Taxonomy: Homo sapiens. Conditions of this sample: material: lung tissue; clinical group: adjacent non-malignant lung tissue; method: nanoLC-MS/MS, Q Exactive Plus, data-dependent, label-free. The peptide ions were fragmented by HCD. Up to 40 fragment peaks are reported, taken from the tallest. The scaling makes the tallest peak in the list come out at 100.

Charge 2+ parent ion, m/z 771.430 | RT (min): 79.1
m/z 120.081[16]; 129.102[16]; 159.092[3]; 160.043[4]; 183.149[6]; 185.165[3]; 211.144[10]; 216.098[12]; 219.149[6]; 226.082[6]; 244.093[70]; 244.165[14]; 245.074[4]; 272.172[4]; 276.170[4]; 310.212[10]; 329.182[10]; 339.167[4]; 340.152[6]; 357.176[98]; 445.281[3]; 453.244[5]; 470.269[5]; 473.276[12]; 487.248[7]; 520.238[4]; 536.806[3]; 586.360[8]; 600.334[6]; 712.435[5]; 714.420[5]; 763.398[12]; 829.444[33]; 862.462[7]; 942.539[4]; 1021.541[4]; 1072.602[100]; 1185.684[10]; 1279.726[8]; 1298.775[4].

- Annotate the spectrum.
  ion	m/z
y2 +PK	244.17
y4 +QD	487.25
y5 +I	600.33
y6 +Y	763.40
y7 +V	862.46
y9 +PL	1072.60
y9 2+	536.81
y10 +I	1185.68
y11 +L	1298.78
y12 2+ +E	714.42
b2 +NE	244.09
b3 +L	357.18
b8	942.54
y1-H2O	129.10
b2-H2O	226.08
b3-H2O	339.17
b3-NH3	340.15
a2	216.10
a3	329.18
int. IP-CO	183.15
int. IP	211.14
int. PLV	310.21
int. PLVY	473.28
int. YIQD	520.24
int. PLVYI	586.36

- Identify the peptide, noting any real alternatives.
  NELIPLVYIQDPK
Confidence in the match: 99%
Competing matches: -

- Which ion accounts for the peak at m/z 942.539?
  The ion observed at m/z 942.539 is b8. It represents the first 8 residues (NELIPLVY), charge 1+.

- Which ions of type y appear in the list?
  y2, y4, y5, y6, y7, y9, y10, y11 and y12.

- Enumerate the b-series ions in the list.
  b2, b3 and b8.

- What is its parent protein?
  Alpha-2-macroglobulin (A2M, P01023), residues 159 to 171.